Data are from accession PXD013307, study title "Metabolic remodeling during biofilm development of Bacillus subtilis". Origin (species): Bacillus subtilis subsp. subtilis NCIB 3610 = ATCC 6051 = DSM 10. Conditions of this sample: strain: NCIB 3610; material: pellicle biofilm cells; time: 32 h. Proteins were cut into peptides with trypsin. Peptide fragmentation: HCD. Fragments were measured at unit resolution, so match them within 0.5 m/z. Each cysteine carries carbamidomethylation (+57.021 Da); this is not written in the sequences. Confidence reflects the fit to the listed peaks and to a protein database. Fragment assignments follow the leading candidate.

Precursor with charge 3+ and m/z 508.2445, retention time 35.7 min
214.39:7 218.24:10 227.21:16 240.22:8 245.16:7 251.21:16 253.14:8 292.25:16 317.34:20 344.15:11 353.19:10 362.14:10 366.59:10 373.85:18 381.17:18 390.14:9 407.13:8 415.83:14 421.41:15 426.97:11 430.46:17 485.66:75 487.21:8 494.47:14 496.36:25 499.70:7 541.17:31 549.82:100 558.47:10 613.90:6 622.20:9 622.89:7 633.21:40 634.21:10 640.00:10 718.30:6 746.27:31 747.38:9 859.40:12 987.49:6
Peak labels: y2 +AK (218.24), y3 +Y (381.17), y4 +D (496.36), y5 +H (633.21), y5^2+ (317.34), y6 +I (746.27), y6^2+ (373.85), y7 +I (859.40), y7^2+ (430.46), y8 +Q (987.49), y8^2+ (494.47), y9^2+ +Q (558.47), y10^2+ +Y (640.00), y10^3+ (426.97), b2 +ED (245.16), b3-H2O (390.14), y5 iso1 (634.21), y6 iso1 (747.38)
Hits:
#1 EDYQQIIHDYAK [firm]
PTMs: none
Elemental formula: C68H99N17O23
Monoisotopic mass: 1521.7100 Da
Explained intensity: 41%
Backbone bonds with an ion: 9 of 11
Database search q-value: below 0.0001
From protein: Uncharacterized protein YjzH (yjzH, C0H3Z2)
Order not fixed by the main ion series: E1-D2, A11-K12